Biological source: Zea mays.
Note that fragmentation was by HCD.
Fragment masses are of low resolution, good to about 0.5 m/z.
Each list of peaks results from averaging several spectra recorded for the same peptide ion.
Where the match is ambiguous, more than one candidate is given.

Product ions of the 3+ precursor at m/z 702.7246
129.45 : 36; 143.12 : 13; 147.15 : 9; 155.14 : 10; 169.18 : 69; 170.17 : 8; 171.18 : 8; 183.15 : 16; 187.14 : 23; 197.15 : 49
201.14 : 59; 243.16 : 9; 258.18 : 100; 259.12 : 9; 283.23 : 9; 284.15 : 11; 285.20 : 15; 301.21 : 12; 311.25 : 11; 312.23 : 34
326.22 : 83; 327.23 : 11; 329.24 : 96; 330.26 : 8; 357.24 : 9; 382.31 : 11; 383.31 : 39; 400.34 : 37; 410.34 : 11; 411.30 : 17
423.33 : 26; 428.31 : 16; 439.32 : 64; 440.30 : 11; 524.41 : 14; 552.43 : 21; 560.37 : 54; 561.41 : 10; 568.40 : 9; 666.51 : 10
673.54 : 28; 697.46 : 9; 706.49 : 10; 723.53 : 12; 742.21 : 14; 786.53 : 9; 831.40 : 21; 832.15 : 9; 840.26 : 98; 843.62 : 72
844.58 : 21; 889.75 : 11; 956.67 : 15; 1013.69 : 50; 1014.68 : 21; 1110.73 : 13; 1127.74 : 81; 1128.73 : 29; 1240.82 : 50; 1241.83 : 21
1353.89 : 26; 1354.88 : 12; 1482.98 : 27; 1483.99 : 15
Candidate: AGEAVPVELLNGIGLLHFEK
Probability correct: 99%
Also possible: none close
Modifications: none | Intensity explained: 57% | Residues whose order the peaks leave open: A1-E3, P6-V7, F18-E19
Peak annotations: 147.15 = y1, 423.33 = y3, 560.37 = y4, 673.54 = y5, 786.53 = y6, 843.62 = y7, 956.67 = y8, 1013.69 = y9, 1127.74 = y10, 1240.82 = y11, 1353.89 = y12, 1482.98 = y13, 742.21 = y13^2, 840.26 = y15^2, 889.75 = y16^2, 258.18 = b3, 329.24 = b4, 428.31 = b5, 1110.73 = y10-NH3, 311.25 = b4-H2O, 410.34 = b5-H2O, 301.21 = a4, 400.34 = a5, 561.41 = y4 13C, 844.58 = y7 13C, 1014.68 = y9 13C, 1128.73 = y10 13C, 1241.83 = y11 13C, 1354.88 = y12 13C, 1483.99 = y13 13C